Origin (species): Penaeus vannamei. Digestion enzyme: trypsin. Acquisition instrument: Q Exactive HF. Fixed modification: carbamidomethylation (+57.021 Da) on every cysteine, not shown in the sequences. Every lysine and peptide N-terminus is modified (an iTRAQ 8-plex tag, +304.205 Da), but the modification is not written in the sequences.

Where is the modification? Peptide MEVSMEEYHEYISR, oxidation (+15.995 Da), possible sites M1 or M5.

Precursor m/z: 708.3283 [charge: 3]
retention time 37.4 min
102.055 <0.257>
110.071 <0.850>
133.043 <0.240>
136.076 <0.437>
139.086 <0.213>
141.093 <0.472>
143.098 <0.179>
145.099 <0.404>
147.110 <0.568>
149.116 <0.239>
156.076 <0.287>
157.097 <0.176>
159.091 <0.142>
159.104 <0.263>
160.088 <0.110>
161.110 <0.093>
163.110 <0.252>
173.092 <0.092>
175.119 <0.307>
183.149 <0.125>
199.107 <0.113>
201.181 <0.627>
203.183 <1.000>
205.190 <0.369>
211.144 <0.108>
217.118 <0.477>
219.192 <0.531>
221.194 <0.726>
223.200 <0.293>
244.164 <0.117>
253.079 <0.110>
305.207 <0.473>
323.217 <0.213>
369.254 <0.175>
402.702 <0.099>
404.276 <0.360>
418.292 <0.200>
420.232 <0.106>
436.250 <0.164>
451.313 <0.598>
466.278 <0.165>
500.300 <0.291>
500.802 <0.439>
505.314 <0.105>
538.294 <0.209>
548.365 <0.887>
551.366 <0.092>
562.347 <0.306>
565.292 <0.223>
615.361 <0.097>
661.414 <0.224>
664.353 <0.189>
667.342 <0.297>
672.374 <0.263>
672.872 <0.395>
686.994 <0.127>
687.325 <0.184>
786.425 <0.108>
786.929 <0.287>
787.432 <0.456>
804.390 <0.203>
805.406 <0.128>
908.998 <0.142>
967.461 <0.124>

The ion evidence from b1 at 436.250, b2 at 565.292 and b3 at 664.353 matches a modified M5 and not a modification on M1. The modified residue is M5: MEVSM(+15.99)EEYHEYISR.

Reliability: 99%
What each peak is: 102.06 = imm(E); 110.07 = imm(H); 136.08 = imm(Y); 175.12 = y1; 402.70 = y6++; 436.25 = b1; 538.29 = y4; 565.29 = b2; 664.35 = b3; 667.34 = y5; 686.99 = precursor-CH4SO+++; 687.33 = precursor-CH4SO+++ isotope; 804.39 = y6; 967.46 = y7